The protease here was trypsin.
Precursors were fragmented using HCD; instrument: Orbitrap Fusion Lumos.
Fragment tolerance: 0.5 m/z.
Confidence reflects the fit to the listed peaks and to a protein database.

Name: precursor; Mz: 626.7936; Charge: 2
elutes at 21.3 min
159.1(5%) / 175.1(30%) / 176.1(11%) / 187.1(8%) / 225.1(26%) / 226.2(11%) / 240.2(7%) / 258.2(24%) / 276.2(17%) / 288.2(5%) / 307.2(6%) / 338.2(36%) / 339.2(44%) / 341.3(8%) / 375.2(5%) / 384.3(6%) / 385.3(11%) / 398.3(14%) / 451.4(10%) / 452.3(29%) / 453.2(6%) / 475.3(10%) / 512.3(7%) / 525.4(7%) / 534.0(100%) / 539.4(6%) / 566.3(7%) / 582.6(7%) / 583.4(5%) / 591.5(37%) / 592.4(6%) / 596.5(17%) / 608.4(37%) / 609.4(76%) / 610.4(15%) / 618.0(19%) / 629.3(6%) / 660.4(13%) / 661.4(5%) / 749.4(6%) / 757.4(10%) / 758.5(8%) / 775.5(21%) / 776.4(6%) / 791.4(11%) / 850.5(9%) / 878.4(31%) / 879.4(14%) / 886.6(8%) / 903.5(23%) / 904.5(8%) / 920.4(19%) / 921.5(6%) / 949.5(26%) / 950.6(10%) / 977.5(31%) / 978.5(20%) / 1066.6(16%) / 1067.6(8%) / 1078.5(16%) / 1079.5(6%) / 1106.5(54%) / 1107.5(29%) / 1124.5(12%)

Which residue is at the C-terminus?
It is lysine (K).

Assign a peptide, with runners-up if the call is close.
ADYQDREVEK - near certain, 99%

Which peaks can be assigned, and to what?
y8²⁺	534.0
b9	1106.5
y9²⁺	591.5
b7	878.4
b8	977.5
y7²⁺	452.3
b9 isotope	1107.5
a8	949.5
y2-H2O	258.2
y7	903.5
y6	775.5
b8 isotope	978.5
p-H2O²⁺	618.0
y2	276.2
a9	1078.5
y8	1066.6
b7 isotope	879.4
y5	660.4
y6-H2O	757.4
y7 isotope	904.5
b2	187.1
y7-NH3	886.6
y8 isotope	1067.6
y6 isotope	776.4
b6	749.4
a2	159.1
y5 isotope	661.4
y3	375.2

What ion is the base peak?
The ion y8²⁺ gives the peak at m/z 534.0; it corresponds to the last 8 residues (YQDREVEK), charge 2+.